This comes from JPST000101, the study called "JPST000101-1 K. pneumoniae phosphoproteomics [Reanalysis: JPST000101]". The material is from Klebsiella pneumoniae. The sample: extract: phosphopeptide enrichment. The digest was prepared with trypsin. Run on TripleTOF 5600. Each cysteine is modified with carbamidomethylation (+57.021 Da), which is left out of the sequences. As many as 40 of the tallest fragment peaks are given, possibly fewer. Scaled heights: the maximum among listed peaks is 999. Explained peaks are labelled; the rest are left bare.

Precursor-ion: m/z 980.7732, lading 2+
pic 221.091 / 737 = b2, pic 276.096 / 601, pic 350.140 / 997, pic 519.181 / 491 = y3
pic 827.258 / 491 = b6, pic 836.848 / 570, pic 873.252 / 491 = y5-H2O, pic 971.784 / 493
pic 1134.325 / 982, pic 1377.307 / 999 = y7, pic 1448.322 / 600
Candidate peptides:
1. YGEYAY[+79.9663]Y[+79.9663]EY[+79.9663]EY[+79.9663]K (confidence 90%)
Calculated monoisotopic mass: 1959.5372 Da; Bonds covered: 4 of 11; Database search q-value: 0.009; Observed mass: 1959.532 Da; Residues the ladder does not order: Y1-G2, E3-A5, Y7-Y9, E10-K12